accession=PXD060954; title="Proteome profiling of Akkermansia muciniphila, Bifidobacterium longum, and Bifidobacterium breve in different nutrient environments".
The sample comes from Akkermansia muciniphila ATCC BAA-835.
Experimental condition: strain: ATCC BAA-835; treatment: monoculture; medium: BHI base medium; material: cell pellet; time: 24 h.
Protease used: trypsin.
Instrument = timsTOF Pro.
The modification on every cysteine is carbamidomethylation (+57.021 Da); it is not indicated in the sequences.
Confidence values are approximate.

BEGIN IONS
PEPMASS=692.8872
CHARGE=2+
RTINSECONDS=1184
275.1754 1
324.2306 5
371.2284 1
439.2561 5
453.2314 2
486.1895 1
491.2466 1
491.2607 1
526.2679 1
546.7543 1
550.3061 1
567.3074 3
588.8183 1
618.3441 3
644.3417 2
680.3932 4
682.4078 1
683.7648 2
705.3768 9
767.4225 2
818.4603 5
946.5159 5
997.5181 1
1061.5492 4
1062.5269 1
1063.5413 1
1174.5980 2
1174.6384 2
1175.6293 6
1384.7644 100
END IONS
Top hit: PIIDQLSTELAGK
Confidence in the match: firm, 99%
Close rivals: n/a
Modifications: none; Precursor error: -0.8 ppm; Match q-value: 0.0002; Protein: Thioredoxin (Amuc_0691, B2UPZ3); Protein's organism: Akkermansia muciniphila; Precursor neutral mass: 1383.760 Da; Order taken from the database: P1-I2, T8-E9, A11-K13
Annotation:
| m/z | ion |
|---|---|
| 275.18 | y_3 |
| 618.34 | y_6 |
| 705.38 | y_7 |
| 818.46 | y_8 |
| 946.52 | y_9 |
| 1061.55 | y_10 |
| 1174.64 | y_11 |
| 324.23 | b_3 |
| 439.26 | b_4 |
| 567.31 | b_5 |
| 680.39 | b_6 |
| 767.42 | b_7 |
| 997.52 | b_9 |
| 371.23 | y_4-NH3 |
| 1384.76 | prec |